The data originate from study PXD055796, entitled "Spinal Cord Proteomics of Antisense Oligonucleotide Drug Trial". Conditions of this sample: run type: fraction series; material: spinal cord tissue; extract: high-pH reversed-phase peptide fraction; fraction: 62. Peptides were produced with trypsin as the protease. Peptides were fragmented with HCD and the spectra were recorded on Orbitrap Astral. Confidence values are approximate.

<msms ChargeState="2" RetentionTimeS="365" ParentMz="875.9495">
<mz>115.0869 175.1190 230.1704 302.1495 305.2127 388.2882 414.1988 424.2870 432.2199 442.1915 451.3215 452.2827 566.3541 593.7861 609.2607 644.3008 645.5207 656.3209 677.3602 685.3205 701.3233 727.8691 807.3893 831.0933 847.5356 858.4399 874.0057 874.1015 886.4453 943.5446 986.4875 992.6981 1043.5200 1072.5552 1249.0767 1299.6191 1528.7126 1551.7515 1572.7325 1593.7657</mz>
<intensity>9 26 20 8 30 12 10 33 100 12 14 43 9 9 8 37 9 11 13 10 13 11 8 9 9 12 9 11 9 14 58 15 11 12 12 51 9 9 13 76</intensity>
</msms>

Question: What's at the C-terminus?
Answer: The residue is arginine (R).

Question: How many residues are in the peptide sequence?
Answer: 12 residues.

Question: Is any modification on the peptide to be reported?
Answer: Yes - a TMTpro tag on the N-terminus.

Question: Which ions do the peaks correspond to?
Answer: y1 +R at 175.1190 | y3 +QE at 432.2199 | y5 +PD at 644.3008 | y7 +LT at 858.4399 | y8 +Q at 986.4875 | y11 +PTD at 1299.6191 | b1 +[TMTpro]-F at 452.2827 | a1 at 424.2870 | int. PTDQ at 442.1915 | int. PTDQLT at 656.3209 | whole tag at 305.2127

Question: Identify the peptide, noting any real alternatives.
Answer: [TMTpro]-FPTDQLTPDQER (99%)

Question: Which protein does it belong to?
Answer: Myeloperoxidase (MPO, P05164), residues 237 to 248.

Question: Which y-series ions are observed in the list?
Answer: y1, y3, y5, y7, y8 and y11.

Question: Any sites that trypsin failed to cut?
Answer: No, none.

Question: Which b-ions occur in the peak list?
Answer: b1.